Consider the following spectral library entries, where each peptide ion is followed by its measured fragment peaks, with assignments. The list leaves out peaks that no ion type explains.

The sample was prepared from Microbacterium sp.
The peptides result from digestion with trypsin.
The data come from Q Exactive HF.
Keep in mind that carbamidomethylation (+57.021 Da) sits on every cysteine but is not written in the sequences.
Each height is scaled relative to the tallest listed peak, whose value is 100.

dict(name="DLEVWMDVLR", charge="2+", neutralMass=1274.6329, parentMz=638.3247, peak_list=[(201.1243,100,"a(2)"),(819.4175,87,"y(6)"),(229.1181,56,"b(2)"),(159.0912,28,"immonium W"),(918.4886,25,"y(7)"),(175.1193,20,"y(1)"),(358.1605,19,"b(3)"),(633.3451,17,"y(5)")])
Certainty: high

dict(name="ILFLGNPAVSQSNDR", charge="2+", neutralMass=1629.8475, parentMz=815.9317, peak_list=[(973.4718,100,"y(9)"),(1144.5353,59,"y(11)"),(227.1749,51,"b(2)"),(120.0813,43,"immonium F"),(175.1194,39,"y(1)"),(169.0971,35,"PA internal"),(706.3152,32,"y(6)"),(374.2453,27,"b(3)"),(1087.5138,26,"y(10)"),(199.1807,25,"a(2)"),(1257.6274,25,"y(12)"),(233.1647,15,"LF-CO internal"),(1404.6893,14,"y(13)"),(261.1617,10,"LF internal"),(141.1024,10,"PA-CO internal")])
Certainty: high